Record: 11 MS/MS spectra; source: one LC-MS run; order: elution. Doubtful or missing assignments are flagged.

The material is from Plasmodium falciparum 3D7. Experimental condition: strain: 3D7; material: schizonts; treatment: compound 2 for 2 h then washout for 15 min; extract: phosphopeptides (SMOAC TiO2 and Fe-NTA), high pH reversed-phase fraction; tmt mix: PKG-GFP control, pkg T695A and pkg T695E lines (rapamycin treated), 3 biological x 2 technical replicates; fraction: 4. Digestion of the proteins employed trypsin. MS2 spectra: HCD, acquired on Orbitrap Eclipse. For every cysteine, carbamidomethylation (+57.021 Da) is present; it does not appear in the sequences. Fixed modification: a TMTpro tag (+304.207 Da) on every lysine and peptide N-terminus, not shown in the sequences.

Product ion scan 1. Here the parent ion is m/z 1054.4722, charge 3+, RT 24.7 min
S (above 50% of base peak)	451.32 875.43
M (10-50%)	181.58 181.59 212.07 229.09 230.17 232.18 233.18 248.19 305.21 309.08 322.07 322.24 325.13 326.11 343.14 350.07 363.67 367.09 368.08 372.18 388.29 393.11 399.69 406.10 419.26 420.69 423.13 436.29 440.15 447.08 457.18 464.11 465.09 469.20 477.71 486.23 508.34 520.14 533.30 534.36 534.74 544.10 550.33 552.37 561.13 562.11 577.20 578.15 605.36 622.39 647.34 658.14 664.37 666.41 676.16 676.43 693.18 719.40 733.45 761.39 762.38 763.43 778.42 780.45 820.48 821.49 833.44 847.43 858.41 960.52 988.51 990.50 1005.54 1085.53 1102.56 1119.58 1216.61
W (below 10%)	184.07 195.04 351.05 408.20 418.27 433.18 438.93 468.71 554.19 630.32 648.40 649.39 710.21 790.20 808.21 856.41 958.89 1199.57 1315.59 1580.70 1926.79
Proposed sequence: unknown

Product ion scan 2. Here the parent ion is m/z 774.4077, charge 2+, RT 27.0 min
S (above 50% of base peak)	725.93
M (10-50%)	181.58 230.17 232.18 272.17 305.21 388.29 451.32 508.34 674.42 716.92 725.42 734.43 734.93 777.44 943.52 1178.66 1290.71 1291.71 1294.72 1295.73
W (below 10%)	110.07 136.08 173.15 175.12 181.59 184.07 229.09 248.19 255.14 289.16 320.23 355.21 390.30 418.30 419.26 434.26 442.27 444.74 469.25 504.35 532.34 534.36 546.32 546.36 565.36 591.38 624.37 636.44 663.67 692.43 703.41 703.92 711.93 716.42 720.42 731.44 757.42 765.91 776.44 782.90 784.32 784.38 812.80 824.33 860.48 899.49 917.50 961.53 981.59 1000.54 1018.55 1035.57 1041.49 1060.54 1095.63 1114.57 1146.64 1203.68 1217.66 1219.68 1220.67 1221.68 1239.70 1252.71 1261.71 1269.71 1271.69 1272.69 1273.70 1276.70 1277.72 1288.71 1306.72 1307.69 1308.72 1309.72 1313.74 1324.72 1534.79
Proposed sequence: EKDNT(ph)PR
How sure: 65%
Lower-ranked matches: none in contention
Identified fragments: 272.17 = y2; 725.42 = precursor-H3PO4²⁺; 305.21 = whole tag; 1178.66 = b5-H3PO4; 175.12 = y1; 469.25 = y4-H3PO4; 981.59 = b3; 355.21 = y3-H3PO4; 1095.63 = b4; 434.26 = b1; 1114.57 = y6; 255.14 = y2-NH3

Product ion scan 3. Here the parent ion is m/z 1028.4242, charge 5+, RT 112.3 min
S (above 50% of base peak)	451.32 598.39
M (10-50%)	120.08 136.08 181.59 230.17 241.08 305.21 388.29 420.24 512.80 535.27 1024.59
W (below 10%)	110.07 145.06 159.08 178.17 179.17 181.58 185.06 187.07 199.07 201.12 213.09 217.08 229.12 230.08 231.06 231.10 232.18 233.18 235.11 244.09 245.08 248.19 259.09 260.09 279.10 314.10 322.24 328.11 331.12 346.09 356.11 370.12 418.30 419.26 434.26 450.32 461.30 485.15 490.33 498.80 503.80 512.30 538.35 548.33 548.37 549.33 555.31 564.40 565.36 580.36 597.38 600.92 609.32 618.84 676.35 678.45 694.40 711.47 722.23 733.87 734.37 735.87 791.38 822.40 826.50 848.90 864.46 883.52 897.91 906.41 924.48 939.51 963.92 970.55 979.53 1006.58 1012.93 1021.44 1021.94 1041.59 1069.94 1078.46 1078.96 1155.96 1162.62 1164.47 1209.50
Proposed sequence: unidentified

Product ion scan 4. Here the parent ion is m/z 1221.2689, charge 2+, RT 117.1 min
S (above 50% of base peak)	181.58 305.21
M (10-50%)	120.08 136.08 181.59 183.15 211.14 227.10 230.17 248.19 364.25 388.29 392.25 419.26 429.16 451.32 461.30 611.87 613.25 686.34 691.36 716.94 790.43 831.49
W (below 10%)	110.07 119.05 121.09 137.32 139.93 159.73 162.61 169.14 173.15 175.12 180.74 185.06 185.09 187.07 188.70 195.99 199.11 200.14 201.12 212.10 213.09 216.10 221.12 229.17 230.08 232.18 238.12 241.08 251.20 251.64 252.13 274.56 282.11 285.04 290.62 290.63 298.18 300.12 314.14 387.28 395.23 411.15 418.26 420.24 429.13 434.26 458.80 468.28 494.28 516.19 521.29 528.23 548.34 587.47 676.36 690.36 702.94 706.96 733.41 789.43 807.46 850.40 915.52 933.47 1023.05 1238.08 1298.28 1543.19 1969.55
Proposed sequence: unidentified

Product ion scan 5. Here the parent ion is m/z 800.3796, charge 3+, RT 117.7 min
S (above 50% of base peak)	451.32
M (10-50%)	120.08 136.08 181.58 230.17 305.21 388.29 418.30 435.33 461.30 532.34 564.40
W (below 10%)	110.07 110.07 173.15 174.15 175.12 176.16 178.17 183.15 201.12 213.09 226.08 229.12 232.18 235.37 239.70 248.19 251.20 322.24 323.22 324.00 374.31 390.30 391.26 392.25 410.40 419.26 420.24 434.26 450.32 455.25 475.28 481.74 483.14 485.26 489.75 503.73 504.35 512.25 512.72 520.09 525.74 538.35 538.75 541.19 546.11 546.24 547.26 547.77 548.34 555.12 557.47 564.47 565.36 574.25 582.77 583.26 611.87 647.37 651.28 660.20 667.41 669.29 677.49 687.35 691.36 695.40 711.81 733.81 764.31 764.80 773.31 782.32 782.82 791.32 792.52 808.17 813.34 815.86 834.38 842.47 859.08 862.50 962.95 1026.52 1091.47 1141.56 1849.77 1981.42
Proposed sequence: no reliable match

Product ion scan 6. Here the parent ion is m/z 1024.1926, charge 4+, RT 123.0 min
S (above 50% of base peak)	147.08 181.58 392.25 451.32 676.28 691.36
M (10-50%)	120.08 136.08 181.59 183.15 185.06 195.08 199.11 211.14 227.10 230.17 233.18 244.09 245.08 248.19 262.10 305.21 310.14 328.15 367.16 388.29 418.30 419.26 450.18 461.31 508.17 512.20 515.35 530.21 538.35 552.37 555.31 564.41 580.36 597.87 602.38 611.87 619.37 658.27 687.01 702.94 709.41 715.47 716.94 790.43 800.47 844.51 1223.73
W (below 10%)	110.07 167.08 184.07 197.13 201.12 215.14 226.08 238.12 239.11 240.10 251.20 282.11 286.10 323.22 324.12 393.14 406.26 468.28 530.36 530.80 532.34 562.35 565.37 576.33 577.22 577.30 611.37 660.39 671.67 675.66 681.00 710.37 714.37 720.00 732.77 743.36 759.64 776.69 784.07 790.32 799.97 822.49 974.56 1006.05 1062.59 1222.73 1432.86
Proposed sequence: no peptide assigned

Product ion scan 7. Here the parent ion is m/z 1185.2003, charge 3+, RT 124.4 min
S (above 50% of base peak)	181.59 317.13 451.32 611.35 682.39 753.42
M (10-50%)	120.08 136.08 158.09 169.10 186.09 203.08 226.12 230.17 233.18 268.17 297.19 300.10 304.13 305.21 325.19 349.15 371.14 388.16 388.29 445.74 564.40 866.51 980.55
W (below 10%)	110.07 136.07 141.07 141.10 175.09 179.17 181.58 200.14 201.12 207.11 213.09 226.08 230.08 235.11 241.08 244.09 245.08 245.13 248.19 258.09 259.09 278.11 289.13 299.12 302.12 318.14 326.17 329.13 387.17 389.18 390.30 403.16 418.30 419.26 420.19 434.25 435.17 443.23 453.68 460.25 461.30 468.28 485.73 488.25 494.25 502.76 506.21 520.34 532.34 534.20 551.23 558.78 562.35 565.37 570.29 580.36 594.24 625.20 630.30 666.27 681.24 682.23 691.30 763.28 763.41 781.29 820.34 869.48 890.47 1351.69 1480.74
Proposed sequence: no reliable match

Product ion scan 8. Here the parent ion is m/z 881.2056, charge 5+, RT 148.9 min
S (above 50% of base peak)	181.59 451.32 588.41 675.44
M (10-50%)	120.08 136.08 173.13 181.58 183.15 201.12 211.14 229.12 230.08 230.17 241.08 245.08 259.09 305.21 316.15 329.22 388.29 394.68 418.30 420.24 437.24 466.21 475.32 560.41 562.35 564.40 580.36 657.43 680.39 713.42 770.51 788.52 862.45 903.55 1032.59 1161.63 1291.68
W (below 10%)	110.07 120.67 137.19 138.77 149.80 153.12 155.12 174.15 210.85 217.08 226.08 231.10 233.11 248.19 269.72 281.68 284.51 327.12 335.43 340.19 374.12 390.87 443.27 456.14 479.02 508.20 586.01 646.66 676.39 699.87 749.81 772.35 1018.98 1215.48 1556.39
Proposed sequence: no peptide assigned

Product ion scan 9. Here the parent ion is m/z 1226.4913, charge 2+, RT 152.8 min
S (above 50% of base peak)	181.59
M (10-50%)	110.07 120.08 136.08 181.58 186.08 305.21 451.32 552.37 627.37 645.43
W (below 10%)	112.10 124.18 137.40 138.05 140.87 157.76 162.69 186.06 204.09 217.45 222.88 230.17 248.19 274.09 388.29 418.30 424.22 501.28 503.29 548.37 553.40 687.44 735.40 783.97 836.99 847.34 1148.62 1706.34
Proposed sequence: no reliable match

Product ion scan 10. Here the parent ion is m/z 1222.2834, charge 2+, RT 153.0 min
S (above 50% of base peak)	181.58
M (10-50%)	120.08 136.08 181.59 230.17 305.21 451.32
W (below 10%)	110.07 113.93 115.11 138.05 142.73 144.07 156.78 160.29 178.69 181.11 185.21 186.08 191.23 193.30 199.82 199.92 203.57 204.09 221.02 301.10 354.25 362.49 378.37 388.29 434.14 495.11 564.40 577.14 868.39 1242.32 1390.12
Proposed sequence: no peptide assigned

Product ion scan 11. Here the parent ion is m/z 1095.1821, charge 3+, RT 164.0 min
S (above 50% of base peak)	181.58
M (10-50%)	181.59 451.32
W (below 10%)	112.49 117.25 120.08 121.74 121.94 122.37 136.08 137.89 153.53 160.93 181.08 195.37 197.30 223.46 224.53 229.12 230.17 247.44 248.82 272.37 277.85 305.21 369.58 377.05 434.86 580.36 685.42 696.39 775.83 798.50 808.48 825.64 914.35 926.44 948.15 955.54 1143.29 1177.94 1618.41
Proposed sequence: YLDDDS(ph)SDALYTDEDLLFDLEK
How sure: 35%
Lower-ranked matches: YLDDDSS(ph)DALYTDEDLLFDLEK [30%]; YLDDDSSDALY(ph)TDEDLLFDLEK [20%]; YLDDDSSDALYT(ph)DEDLLFDLEK [5%]
Same sequence; the site is what is uncertain.
Identified fragments for the first candidate: 451.32 = y1; 955.54 = y5; 808.48 = y4; 580.36 = y2; 305.21 = whole tag; 926.44 = b5; 136.08 = immonium Y; 696.39 = b3; 120.08 = immonium F